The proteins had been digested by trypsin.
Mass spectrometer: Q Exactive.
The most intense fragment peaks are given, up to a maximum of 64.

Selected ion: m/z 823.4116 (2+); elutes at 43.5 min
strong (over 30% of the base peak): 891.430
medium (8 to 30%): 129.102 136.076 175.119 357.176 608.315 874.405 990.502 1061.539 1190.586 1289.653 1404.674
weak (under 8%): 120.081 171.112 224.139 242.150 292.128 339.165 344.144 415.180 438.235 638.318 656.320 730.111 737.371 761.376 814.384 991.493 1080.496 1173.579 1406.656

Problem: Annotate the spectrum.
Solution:
| m/z | ion |
|---|---|
| 120.081 | immonium F |
| 171.112 | int(AV) |
| 175.119 | y1 |
| 224.139 | b2-18 |
| 242.150 | b2 |
| 339.165 | b3-18 |
| 344.144 | int(DVE) |
| 357.176 | b3 |
| 415.180 | int(DVEA) |
| 438.235 | b4-18 |
| 608.315 | y5 |
| 638.318 | b6-18 |
| 656.320 | b6 |
| 874.405 | y8-17 |
| 891.430 | y8 |
| 990.502 | y9 |
| 1061.539 | y10 |
| 1190.586 | y11 |
| 1289.653 | y12 |
| 1404.674 | y13 |

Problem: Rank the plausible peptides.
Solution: (ac)-AKDVEAVPGEGFQTR
Confidence: 0.98

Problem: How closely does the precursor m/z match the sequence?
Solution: Computed m/z 823.4127, giving -1.3 ppm error.